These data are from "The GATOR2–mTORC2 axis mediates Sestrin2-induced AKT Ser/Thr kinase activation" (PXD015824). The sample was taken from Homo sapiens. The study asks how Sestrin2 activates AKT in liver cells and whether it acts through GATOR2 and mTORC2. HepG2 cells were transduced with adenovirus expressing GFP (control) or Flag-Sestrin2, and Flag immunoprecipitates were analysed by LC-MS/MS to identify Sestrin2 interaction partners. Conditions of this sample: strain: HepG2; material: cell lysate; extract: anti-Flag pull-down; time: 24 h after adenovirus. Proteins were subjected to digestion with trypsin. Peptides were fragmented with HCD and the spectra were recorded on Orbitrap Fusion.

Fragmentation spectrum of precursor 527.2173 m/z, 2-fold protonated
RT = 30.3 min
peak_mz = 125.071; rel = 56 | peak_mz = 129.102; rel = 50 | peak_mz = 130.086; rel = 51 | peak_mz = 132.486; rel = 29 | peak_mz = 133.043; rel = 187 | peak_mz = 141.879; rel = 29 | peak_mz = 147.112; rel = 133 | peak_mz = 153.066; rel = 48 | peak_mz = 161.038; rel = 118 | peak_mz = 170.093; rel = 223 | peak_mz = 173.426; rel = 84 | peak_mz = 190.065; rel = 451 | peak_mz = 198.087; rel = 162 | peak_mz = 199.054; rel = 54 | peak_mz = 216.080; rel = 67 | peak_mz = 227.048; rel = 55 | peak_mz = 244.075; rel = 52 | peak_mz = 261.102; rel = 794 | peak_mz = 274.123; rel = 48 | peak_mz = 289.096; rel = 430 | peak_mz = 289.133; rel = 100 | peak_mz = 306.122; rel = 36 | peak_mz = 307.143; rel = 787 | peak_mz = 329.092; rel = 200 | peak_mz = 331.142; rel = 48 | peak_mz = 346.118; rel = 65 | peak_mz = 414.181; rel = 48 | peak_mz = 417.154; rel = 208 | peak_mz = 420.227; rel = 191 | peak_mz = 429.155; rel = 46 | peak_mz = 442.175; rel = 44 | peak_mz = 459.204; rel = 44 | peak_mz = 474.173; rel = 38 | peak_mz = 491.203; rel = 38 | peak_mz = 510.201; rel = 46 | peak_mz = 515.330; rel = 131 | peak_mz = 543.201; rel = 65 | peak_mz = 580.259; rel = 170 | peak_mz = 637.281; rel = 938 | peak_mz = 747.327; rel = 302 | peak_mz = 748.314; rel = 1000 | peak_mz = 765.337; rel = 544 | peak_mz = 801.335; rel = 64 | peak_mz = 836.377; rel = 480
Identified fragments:
  147.112 y1 +K
  307.143 y2 +C(+57.02)
  420.227 y3 +I
  580.259 y4 +C(+57.02)
  637.281 y5 +G
  765.337 y6 +Q
  836.377 y7 +A
  289.096 b2 +(+57.02)-C(+57.02)A
  417.154 b3 +Q
  474.173 b4 +G
  129.102 y1-18
  130.086 y1-17
  289.133 y2-18
  748.314 y6-17
  190.065 a1
  261.102 a2
  274.123 int C(+57.02)I
  331.142 int GC(+57.02)I
  346.118 int QGC(+57.02)
  459.204 int QGC(+57.02)I
  133.043 Imm-C(cam)
Interpretation: (+57.02)-C(+57.02)AQGC(+57.02)IC(+57.02)K
P(correct): 75%
Could also be: other (prob. 25%)